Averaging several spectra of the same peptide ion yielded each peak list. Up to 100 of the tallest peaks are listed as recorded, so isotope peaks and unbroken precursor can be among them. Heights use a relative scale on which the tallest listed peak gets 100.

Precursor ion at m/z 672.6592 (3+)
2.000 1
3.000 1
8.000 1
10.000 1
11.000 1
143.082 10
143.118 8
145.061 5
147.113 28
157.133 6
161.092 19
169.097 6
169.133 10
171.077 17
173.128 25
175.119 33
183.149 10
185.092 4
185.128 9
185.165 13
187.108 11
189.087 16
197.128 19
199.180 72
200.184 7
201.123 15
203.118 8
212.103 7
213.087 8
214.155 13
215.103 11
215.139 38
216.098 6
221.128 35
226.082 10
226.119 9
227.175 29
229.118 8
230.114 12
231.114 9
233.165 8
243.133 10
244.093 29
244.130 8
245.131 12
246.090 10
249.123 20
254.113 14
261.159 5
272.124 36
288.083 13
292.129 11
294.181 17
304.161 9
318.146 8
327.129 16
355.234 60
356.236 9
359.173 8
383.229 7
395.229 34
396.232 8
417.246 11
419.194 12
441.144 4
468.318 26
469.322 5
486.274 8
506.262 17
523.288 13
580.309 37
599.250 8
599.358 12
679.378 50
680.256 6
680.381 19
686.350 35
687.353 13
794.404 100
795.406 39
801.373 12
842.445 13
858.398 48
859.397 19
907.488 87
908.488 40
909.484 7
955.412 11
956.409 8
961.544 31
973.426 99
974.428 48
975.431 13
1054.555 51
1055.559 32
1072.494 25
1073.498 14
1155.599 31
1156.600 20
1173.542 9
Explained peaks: [(973.426, "y8"), (199.180, "a2"), (355.234, "b3"), (974.428, "y8 isotope"), (858.398, "y7"), (272.124, "int(VDG)"), (686.350, "y5"), (395.229, "y3"), (227.175, "b2"), (147.113, "y1"), (468.318, "b4"), (1072.494, "y9"), (859.397, "y7 isotope"), (506.262, "y4-NH3"), (294.181, "y2"), (1073.498, "y9 isotope"), (523.288, "y4"), (687.353, "y5 isotope"), (975.431, "y8 2nd isotope"), (288.083, "int(DGD)"), (801.373, "y6"), (599.358, "b5"), (955.412, "y8-H2O"), (356.236, "b3 isotope"), (1173.542, "y10"), (486.274, "int(IQLM)"), (956.409, "y8-H2O isotope"), (396.232, "y3 isotope"), (200.184, "a2 isotope"), (469.322, "b4 isotope")]
Leading candidate: LIQLMN[+0.9840]ETVDGDYQTFK
Probability correct: 0.99
Not ruled out: none
Modifications: deamidation on N6
Elemental formula: C89H138N20O31S
Theoretical neutral mass: 2014.9558 Da
Backbone bonds with an ion: 14 of 16
Species: Escherichia coli

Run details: Organism of origin: Escherichia coli. Precursor fragmentation: HCD.